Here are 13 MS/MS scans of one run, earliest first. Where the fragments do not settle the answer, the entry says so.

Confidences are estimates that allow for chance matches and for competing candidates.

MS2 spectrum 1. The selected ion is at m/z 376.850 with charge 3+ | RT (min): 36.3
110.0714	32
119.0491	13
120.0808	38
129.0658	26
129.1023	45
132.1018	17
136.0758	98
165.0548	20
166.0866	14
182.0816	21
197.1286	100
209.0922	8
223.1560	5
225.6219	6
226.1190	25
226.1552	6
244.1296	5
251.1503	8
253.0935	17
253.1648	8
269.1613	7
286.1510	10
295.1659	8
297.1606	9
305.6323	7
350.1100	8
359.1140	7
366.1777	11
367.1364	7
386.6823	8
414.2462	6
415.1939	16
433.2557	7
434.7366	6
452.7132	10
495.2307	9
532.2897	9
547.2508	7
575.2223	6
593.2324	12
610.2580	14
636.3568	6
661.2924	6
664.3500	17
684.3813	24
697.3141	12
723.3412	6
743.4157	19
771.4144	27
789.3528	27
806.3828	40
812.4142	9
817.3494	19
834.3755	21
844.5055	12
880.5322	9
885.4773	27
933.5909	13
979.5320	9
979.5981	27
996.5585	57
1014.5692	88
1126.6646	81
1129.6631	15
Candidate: unidentified

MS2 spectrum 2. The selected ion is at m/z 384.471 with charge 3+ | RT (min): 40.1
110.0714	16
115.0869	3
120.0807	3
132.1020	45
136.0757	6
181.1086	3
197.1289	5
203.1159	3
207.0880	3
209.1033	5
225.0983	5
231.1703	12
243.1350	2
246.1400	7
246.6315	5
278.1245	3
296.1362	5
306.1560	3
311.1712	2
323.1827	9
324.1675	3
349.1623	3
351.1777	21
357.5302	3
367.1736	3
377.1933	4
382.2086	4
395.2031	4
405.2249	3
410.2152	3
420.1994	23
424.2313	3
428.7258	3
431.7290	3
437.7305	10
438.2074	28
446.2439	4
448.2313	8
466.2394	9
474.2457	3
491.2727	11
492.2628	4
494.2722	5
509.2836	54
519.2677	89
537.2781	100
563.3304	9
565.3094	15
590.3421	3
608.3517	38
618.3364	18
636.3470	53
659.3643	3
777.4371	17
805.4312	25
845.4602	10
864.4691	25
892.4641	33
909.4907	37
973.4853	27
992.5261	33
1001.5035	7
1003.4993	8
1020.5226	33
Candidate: none found

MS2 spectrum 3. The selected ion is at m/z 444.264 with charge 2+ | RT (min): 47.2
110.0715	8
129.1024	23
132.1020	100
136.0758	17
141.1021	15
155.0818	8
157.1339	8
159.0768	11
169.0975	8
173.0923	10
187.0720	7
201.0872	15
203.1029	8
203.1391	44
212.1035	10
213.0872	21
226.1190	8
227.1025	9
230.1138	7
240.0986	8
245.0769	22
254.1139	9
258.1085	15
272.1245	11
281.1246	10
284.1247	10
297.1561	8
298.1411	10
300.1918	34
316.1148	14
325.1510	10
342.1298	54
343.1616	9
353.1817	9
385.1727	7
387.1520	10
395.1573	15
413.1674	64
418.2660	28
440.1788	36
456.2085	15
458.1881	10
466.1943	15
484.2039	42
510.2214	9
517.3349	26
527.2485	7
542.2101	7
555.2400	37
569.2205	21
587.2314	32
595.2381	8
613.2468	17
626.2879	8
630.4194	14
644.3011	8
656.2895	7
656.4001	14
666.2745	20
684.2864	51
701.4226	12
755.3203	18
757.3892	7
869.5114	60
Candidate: QEIVKTGL (0.70); EQLKVGTL (0.10)
Another sequence also explains some of the peaks.
Peak labels for the leading candidate: 132.10 y1 | 230.11 a2 | 240.10 b2-H2O | 258.11 b2 | 353.18 b3-H2O | 418.27 y4 | 517.33 y5 | 630.42 y6

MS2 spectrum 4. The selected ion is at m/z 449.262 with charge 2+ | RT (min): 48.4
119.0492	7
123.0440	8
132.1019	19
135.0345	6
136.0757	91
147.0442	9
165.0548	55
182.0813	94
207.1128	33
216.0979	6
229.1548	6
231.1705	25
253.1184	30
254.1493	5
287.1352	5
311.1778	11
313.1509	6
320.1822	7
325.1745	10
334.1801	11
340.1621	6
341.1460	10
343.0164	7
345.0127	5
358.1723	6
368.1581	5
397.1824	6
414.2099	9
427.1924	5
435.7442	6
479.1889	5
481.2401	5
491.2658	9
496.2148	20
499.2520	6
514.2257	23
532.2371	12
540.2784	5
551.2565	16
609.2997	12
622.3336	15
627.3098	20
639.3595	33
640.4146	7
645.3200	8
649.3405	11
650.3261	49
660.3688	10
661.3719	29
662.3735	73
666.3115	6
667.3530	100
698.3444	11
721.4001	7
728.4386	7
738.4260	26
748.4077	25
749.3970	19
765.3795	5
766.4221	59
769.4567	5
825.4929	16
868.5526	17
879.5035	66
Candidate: QERPGVVL (0.90)
Peak labels: 132.10 y1 | 231.17 y2 | 254.15 internal-PGV | 325.17 b6-H2O^2 | 334.18 b6^2 | 397.18 b3-NH3 | 414.21 b3 | 551.26 b5-NH3 | 639.36 a6 | 640.41 y6 | 649.34 b6-H2O | 650.33 b6-NH3 | 667.35 b6 | 738.43 a7 | 748.41 b7-H2O | 749.40 b7-NH3 | 766.42 b7 | 769.46 y7

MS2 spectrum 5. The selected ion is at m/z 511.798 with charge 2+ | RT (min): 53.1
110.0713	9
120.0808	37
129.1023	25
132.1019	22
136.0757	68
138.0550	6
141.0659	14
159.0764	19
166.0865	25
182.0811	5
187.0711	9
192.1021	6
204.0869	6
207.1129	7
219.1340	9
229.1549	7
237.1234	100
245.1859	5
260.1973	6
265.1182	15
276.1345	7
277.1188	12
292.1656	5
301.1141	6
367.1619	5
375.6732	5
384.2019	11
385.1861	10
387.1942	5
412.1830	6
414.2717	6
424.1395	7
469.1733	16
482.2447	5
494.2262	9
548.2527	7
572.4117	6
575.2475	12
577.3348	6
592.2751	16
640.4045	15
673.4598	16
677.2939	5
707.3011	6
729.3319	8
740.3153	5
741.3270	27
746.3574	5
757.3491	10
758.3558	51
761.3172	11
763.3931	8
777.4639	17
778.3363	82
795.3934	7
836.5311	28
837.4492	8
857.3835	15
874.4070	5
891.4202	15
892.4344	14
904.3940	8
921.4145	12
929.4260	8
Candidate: GEYTAKIKL (0.80)
Peak labels: 132.10 y1 | 136.08 immonium Y | 159.08 a2 | 187.07 b2 | 260.20 y2 | 572.41 y5 | 673.46 y6 | 763.39 b7 | 836.53 y7

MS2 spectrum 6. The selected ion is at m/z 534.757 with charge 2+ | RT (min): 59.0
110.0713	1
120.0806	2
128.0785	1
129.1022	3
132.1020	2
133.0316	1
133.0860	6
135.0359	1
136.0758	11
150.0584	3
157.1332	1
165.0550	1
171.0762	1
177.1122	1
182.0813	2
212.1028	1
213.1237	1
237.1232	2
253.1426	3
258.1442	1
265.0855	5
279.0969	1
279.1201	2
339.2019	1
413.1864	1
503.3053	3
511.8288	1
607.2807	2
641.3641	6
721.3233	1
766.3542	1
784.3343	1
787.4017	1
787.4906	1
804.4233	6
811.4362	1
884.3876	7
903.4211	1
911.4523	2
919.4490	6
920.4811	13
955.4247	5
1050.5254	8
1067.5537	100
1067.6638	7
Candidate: KEVGNLYDM (0.85)
Peak labels: 136.08 immonium Y | 150.06 y1 | 258.14 b2 | 265.09 y2 | 339.20 b3-H2O | 641.36 b6 | 787.40 b7-NH3 | 804.42 b7 | 919.45 b8

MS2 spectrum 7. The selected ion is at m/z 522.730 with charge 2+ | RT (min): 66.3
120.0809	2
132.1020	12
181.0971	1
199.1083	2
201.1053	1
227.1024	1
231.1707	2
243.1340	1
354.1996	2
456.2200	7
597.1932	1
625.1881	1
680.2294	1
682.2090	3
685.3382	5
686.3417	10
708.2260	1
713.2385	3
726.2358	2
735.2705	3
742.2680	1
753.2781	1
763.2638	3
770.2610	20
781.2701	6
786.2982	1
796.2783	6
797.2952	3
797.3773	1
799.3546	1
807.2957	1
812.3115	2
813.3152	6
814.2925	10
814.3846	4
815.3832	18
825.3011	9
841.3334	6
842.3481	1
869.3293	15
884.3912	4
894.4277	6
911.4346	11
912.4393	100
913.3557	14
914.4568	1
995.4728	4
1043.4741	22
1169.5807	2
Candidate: not identified

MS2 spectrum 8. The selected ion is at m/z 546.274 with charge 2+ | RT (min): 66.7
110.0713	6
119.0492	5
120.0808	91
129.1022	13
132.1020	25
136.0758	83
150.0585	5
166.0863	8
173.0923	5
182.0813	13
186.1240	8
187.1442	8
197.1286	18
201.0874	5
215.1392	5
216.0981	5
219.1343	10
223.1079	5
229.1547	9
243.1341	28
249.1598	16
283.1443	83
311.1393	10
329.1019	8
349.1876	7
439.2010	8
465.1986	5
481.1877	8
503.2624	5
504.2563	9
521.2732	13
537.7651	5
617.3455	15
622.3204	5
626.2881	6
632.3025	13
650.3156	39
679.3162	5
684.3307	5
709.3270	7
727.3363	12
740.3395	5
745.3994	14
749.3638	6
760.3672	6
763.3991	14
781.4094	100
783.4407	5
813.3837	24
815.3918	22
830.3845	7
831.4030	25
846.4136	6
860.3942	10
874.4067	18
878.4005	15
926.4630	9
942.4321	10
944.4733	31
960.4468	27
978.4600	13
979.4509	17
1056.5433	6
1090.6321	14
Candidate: FYGKYTAEI (0.95)
Peak labels: 120.08 immonium F | 132.10 y1 | 136.08 immonium Y | 173.09 internal-TA | 186.12 internal-GK | 201.09 internal-AE | 243.13 y2-H2O | 283.14 a2 | 311.14 b2 | 349.19 internal-YGK | 465.20 internal-YTAE | 537.77 precursor-NH3^2 | 760.37 b6 | 763.40 y7-H2O | 781.41 y7 | 831.40 b7 | 926.46 y8-H2O | 942.43 b8-H2O | 944.47 y8 | 960.45 b8

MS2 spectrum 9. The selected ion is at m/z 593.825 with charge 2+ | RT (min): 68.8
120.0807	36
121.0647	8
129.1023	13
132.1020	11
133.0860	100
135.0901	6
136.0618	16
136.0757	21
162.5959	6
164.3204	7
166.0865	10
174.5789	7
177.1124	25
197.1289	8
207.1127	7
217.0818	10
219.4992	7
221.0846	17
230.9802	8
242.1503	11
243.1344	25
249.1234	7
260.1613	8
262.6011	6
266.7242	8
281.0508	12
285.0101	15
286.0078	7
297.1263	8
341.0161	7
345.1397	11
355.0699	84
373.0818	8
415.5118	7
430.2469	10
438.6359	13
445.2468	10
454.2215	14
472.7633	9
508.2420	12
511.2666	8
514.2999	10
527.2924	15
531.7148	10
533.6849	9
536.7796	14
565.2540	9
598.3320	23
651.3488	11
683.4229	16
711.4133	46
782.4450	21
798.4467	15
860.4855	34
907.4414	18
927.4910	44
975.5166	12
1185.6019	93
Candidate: RELQALSEQL (0.98)
Peak labels: 132.10 y1 | 242.15 y2-H2O | 243.13 y2-NH3 | 260.16 y2 | 527.29 b4 | 598.33 b5 | 683.42 a6 | 711.41 b6 | 798.45 b7 | 927.49 b8

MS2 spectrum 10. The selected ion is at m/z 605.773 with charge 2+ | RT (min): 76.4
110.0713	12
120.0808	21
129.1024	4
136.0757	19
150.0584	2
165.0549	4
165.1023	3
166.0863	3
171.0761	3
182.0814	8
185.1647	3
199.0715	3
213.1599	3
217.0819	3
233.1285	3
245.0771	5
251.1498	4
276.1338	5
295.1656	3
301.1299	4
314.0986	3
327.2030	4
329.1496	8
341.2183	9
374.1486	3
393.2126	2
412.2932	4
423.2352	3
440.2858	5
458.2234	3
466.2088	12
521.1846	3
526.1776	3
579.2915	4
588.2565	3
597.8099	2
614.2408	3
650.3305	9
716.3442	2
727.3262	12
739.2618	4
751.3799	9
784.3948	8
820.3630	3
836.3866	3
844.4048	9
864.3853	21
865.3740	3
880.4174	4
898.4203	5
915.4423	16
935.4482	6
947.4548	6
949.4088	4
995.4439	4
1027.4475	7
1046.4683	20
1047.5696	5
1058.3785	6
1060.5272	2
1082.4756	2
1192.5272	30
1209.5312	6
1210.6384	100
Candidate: unassigned

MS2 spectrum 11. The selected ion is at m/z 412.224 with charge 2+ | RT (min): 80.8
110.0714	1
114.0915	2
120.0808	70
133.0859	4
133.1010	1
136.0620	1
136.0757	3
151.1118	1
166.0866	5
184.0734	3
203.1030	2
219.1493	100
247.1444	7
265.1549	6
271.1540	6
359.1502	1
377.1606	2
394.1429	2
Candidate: no confident match

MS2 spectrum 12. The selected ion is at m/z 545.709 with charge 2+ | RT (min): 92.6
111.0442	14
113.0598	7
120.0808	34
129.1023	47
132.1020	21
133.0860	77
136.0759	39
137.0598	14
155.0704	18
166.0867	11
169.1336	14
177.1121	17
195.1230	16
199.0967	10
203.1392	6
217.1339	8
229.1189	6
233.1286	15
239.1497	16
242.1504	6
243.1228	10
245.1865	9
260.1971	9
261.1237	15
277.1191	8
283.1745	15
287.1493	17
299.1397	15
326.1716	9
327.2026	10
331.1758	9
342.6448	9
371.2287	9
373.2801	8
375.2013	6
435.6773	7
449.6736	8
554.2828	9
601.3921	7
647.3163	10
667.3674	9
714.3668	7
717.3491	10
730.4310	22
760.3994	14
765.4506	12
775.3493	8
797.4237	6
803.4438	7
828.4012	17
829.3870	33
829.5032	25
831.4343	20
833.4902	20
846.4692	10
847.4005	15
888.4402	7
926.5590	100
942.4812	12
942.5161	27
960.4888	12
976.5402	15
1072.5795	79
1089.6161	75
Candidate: not identified

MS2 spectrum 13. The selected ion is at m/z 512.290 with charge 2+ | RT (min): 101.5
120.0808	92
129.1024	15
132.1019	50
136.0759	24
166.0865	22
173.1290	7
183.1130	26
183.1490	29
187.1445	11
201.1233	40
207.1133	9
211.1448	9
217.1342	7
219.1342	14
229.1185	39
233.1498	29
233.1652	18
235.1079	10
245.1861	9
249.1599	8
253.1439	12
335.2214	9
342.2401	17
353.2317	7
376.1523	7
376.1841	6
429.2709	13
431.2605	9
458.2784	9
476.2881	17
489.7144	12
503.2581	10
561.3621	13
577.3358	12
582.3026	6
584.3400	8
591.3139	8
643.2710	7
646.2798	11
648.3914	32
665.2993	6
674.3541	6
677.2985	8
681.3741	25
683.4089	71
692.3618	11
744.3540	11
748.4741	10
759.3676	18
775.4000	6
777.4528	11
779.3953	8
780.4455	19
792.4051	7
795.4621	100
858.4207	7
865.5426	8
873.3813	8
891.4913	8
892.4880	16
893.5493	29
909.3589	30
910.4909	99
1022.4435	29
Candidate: IDFSKLTSL (0.90); IDFSKTLSL (0.05)
These differ by one swap of neighbours.
Peak labels for the leading candidate: 120.08 immonium F | 132.10 y1 | 201.12 a2 | 207.11 internal-FS-CO | 219.13 y2 | 229.12 b2 | 235.11 internal-FS | 376.18 b3 | 476.29 internal-FSKL | 561.36 y5 | 591.31 b5 | 648.39 y6 | 777.45 y7-H2O | 795.46 y7 | 910.49 y8

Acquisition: The sample was obtained from Homo sapiens. The sample: material: primary tumor tissue (large intestine); clinical group: colorectal adenocarcinoma; extract: HLA class I peptides (W6/32 immunoprecipitation). Proteolytic digestion was not part of the sample preparation. MS instrument: Orbitrap Ascend.